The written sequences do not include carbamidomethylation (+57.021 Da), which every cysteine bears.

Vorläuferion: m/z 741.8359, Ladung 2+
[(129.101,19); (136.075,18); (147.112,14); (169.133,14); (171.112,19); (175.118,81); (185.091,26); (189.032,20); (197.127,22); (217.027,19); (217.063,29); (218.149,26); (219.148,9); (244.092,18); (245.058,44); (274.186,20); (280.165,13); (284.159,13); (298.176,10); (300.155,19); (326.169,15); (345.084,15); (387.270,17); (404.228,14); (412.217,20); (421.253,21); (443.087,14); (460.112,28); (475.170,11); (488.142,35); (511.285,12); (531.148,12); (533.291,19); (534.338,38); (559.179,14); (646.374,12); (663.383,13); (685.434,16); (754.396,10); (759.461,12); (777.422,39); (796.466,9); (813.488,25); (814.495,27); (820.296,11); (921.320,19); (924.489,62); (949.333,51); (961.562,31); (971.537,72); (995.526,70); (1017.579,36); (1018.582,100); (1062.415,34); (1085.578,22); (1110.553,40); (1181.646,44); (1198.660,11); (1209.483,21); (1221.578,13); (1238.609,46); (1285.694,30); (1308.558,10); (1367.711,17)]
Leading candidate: M(ox)D(-h2o)QDAFNEIFVR
Match confidence: probable, 90%
Molecular formula: C65H95N17O21S
Calculated mass: 1481.6609 Da
Precursor mass error: -2.5 ppm
Cleavages seen: 10 of 11
Protein: Transporter, hydrophobe/amphiphile efflux-1 (HAE1) family (Fjoh_3227, A5FEW6)
Residues: 784-795
Protein's organism: Flavobacterium johnsoniae
Precursor neutral mass: 1481.657 Da
Peaks accounted for: y1 = 175.118, y2 = 274.186, y3 = 421.253, y4 = 534.338, y5 = 663.383, y6 = 777.422, y7 = 924.489, y8 = 995.526, y9 = 1110.553, y10 = 1238.609, b2 = 245.058, b4 = 488.142, b5 = 559.179, b7 = 820.296, b8 = 949.333, b9 = 1062.415, b10 = 1209.483, b11 = 1308.558, y3-NH3 = 404.228, y10-NH3 = 1221.578, a2 = 217.063, int QD = 244.092

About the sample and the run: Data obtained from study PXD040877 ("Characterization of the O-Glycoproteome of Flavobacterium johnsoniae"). Sampled organism(s): Flavobacterium johnsoniae UW101. The sample: strain: UW101; extract: SDS-PAGE gel bands, trypsin digest. Protein digestion was performed with trypsin. These spectra were measured on Orbitrap Fusion Lumos.